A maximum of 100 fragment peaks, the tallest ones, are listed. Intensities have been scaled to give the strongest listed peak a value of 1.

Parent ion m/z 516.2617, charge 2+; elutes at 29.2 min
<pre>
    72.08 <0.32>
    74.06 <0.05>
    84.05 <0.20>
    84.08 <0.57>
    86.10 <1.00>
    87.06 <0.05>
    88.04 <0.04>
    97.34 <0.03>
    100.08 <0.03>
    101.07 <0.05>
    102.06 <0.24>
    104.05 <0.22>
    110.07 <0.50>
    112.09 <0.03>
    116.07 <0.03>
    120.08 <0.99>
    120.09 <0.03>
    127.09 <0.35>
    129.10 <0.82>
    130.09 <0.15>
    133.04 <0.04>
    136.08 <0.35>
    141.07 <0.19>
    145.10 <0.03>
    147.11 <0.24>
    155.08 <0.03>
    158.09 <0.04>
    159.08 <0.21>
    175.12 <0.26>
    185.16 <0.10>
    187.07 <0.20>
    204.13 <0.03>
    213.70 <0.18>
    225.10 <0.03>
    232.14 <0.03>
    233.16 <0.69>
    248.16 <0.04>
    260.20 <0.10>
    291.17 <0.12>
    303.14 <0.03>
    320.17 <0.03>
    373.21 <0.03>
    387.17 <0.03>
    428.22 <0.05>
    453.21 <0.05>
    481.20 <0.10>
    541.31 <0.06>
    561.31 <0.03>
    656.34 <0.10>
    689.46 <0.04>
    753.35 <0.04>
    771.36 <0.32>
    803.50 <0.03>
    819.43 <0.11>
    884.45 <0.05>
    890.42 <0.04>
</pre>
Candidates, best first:
1. FIDDLHSGK: 99%
Chemical formula: C46H70N12O15
Error: +0.5 ppm
Measured neutral mass: 1030.509 Da
Residues whose order the peaks leave open: none
Peaks accounted for:
immonium L/I 86.10
immonium F 120.08
y1-H2O 129.10
a2 233.16
immonium K-NH3 84.08
immonium H 110.07
y7 771.36
y1 147.11
y1-NH3 130.09
y3 291.17
internal DDLH 481.20
y6 656.34
y5 541.31
y4 428.22
internal DLHS 453.21
y8 884.45
immonium D 88.04
y7-H2O 753.35
y2 204.13

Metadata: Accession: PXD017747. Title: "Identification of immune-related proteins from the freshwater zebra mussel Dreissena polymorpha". This one is from Dreissena polymorpha. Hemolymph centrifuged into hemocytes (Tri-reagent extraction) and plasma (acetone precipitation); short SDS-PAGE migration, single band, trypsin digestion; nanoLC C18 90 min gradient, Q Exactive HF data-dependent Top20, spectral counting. The enzyme used for digestion was trypsin. Acquired on Q Exactive HF.